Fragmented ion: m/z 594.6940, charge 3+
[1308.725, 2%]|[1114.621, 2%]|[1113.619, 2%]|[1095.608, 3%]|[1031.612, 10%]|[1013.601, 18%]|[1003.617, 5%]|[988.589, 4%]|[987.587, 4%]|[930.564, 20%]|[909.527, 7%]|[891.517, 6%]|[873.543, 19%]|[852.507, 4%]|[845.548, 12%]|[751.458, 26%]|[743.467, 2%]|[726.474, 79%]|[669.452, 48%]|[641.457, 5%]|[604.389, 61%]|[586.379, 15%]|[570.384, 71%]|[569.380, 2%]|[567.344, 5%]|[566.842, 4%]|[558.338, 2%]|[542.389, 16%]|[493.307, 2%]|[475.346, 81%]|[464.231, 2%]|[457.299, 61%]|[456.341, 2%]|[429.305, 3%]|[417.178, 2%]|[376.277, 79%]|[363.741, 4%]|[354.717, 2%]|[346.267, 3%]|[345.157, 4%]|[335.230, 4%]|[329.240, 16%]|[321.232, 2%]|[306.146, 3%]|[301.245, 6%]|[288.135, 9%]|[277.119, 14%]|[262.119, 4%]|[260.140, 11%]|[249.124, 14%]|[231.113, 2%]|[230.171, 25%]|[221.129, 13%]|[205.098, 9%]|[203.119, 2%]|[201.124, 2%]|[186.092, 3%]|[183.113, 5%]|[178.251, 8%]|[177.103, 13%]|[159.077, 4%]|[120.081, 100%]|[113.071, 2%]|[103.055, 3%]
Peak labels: 120.081 (immonium F), 159.077 (int GT), 177.103 (int GF-CO), 205.098 (int GF), 221.129 (int TF-CO), 230.171 (whole tag), 231.113 (int TF-H2O), 249.124 (int TF), 262.119 (int GFG), 277.119 (int FE), 288.135 (int FGT-H2O), 301.245 (a_1), 306.146 (int FGT), 329.240 (b_1), 376.277 (y_1), 429.305 (a_2), 457.299 (b_2), 475.346 (y_2), 542.389 (a_3), 570.384 (b_3), 586.379 (y_3-H2O), 604.389 (y_3), 641.457 (a_4), 669.452 (b_4), 726.474 (b_5), 751.458 (y_4), 845.548 (a_6), 852.507 (y_5), 873.543 (b_6), 891.517 (y_6-H2O), 909.527 (y_6), 930.564 (b_7), 1003.617 (a_8), 1013.601 (b_8-H2O), 1031.612 (b_8), 1095.608 (y_8-H2O), 1113.619 (y_8), 1114.621 (y_8 M+1)
Interpretation: [TMT6plex]-VQLVGFGTFEVK[TMT6plex]
Posterior probability: 99%
Modifications: a TMT 6/10/11-plex tag on the N-terminus and a TMT 6/10/11-plex tag on K12
Chemical formula: C79[13C]8H138N16[15N]2O21
Calculated mass: 1781.0493 Da
Protein's organism: Desulfitobacterium hafniense
Observed mass: 1781.060 Da

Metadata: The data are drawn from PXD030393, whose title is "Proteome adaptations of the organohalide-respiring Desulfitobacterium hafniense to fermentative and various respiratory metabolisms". The origin of the sample is Desulfitobacterium hafniense DCB-2. Protease: trypsin. Instrument and fragmentation method: Orbitrap Fusion Lumos, HCD.